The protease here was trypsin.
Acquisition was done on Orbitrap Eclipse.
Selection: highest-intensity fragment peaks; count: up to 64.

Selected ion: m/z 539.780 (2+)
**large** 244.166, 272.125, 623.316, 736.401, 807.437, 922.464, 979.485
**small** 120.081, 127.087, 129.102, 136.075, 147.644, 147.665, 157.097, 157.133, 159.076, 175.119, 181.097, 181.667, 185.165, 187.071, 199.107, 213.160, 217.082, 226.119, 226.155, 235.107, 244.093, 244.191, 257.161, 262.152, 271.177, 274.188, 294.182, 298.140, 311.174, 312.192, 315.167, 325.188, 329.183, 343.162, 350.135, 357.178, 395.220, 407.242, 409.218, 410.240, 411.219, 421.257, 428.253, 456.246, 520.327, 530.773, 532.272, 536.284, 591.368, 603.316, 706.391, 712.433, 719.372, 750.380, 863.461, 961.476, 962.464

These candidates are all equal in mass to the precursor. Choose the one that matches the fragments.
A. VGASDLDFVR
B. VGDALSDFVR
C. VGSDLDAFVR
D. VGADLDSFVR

Which one? B, VGDALSDFVR.

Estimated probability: 99%
Fragment ions: 120.081 (immonium F); 129.102 (a2); 157.097 (b2); 159.076 (int. DA-CO); 175.119 (y1); 187.071 (int. DA); 244.093 (int. GDA); 257.161 (y2-NH3); 272.125 (b3); 274.188 (y2); 315.167 (a4); 343.162 (b4); 350.135 (int. SDF); 357.178 (int. GDAL); 395.220 (y7-H2O++); 421.257 (y3); 428.253 (a5); 456.246 (b5); 530.773 (precursor-H2O++); 536.284 (y4); 623.316 (y5); 719.372 (y6-NH3); 736.401 (y6); 807.437 (y7); 922.464 (y8); 961.476 (y9-H2O); 962.464 (y9-NH3); 979.485 (y9)